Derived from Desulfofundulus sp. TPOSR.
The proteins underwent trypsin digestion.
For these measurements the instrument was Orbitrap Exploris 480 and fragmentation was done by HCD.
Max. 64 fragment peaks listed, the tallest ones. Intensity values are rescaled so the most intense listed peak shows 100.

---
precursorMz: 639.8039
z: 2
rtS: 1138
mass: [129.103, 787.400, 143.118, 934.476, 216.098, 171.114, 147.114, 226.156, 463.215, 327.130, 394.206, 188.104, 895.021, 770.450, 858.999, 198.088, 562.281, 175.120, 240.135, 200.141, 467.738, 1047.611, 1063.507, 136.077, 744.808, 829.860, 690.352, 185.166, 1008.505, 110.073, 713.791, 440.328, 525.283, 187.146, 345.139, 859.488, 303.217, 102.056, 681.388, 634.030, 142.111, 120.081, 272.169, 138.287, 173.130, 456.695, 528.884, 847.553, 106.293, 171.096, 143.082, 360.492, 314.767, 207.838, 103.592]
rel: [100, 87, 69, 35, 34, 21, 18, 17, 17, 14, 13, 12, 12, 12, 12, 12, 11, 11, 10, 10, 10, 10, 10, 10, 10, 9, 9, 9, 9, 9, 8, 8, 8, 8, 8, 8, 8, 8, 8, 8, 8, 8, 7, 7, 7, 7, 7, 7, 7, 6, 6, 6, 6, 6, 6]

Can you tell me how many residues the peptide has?
It has 12 residues.

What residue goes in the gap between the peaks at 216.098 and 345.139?
Peak-to-peak difference 129.041; matches glutamate (E), residue mass 129.043.

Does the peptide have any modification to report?
Modifications to report: none.

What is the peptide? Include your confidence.
NTEFPQVGGSDK, 0.99

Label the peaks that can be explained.
102.06  immonium E
120.08  immonium F
129.10  y1-H2O
147.11  y1
188.10  a2
198.09  b2-H2O
216.10  b2
327.13  b3-H2O
345.14  b3
394.21  y8 2+
463.22  y5
467.74  y9 2+
562.28  y6
690.35  y7
787.40  y8
934.48  y9
1063.51  y10

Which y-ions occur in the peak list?
y1, y5, y6, y7, y8, y9 and y10.

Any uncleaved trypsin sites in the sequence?
Missed sites: 0.

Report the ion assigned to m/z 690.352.
The peak at m/z 690.352 is y7: the last 7 residues (QVGGSDK), charge 1+.